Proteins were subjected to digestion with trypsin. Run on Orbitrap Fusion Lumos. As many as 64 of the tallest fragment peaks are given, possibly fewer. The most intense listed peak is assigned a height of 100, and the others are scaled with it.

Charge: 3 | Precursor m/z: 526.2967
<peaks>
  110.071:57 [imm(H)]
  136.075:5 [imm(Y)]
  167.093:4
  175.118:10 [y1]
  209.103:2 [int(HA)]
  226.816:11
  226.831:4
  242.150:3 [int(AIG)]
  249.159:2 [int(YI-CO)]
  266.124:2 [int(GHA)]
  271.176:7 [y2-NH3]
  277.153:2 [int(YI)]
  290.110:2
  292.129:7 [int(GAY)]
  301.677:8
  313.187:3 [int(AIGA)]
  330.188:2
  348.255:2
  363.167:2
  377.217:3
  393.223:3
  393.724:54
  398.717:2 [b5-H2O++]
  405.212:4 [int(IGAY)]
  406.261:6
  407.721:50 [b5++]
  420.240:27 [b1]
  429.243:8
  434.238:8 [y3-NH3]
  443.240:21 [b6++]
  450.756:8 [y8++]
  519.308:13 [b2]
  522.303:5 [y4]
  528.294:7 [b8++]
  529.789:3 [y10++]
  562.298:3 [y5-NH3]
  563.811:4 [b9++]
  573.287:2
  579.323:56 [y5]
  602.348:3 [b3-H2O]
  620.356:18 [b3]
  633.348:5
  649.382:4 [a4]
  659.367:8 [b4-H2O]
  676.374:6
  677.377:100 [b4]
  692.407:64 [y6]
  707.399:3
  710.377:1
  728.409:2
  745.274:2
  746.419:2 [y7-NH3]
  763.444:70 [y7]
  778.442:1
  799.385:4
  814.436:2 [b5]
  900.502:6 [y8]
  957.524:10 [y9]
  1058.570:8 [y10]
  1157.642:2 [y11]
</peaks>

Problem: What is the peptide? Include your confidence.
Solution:
1. [TMTpro]-DVTGHAIGAYIR, probability 0.99
Probably co-isolated: [TMTpro]-TPFGAPEFHNR/3 at m/z 526.28, with 573.287: y4, 707.399: b4, 778.442: b5, 799.385: y6